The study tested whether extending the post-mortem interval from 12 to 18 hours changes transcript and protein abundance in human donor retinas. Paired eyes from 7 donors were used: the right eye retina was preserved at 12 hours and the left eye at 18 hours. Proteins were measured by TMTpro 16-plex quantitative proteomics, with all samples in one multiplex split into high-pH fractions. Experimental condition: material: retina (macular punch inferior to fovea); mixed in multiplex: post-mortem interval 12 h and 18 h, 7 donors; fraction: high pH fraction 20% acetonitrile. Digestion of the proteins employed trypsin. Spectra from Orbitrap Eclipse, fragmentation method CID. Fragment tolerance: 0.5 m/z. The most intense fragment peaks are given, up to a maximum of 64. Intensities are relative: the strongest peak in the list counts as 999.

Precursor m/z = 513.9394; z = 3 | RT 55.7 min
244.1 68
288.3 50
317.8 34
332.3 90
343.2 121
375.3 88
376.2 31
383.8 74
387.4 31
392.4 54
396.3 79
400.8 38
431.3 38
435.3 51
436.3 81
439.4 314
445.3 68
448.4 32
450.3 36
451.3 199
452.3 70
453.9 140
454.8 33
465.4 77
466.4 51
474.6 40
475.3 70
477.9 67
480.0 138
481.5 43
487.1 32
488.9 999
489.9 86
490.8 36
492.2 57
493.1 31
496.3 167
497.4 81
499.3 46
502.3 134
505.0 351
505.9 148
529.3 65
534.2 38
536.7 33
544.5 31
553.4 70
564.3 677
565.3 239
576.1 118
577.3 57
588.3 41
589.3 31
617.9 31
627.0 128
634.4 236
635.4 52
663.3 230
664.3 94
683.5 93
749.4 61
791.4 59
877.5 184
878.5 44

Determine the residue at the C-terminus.
R, that is, arginine.

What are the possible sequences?
[TMTpro]-SLEDQVEM[Oxidation]LR
How sure: very strong, 99%
Alternatives: none

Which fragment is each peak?
  288.3 y2
  332.3 y5++
  375.3 b4++
  396.3 y6++
  435.3 y3
  439.4 b5++
  453.9 y7++
  480.0 b6-H2O++
  488.9 b6++
  564.3 y4
  565.3 y4 M+1
  627.0 b8++
  634.4 b3
  635.4 b3 M+1
  663.3 y5
  664.3 y5 M+1
  683.5 b9++
  749.4 b4
  791.4 y6
  877.5 b5
  878.5 b5 M+1

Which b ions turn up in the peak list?
b3, b4, b5, b6, b8 and b9.

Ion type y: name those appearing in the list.
y2, y3, y4, y5, y6 and y7.

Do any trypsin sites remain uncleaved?
Missed sites: 0.